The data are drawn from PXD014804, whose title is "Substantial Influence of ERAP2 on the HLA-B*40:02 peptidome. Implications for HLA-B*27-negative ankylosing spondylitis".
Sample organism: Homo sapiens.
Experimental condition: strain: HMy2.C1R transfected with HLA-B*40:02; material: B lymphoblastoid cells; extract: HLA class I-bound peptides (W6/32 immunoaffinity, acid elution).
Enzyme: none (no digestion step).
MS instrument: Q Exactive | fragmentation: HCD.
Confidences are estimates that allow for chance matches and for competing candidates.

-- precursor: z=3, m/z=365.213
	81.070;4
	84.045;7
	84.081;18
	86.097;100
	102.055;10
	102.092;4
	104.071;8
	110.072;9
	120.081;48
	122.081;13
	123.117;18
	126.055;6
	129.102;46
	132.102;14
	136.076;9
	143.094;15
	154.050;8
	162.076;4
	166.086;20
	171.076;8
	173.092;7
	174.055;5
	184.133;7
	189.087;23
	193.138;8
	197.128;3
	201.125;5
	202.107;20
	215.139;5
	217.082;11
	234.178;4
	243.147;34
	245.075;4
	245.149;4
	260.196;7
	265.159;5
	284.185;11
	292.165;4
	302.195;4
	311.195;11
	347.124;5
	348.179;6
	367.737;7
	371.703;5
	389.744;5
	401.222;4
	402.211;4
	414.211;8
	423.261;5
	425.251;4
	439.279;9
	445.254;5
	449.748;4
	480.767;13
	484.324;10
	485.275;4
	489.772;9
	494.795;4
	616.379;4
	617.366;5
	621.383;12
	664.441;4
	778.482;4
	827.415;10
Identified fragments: imm. E-H2O = 84.045 | imm. K-NH3 = 84.081 | imm. L/I = 86.097 | imm. E = 102.055 | y1 = 132.102 | imm. Y = 136.076 | a2 = 189.087 | b2 = 217.082 | y2 = 260.196 | y6++ = 389.744 | y3 = 423.261 | y7++ = 439.279 | y8-H2O++ = 494.795 | y5 = 664.441 | y6 = 778.482
Peptide matches:
1. SEVNKLYKL, almost certain, 99%
Calculated monoisotopic mass: 1092.6179 Da | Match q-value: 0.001 | From protein: DNA polymerase alpha catalytic subunit (POLA1, P09884) | Protein positions: 1027-1035 | Species: Homo sapiens | Observed mass: 1092.617 Da | Residues whose order the peaks leave open: S1-E2, K5-L6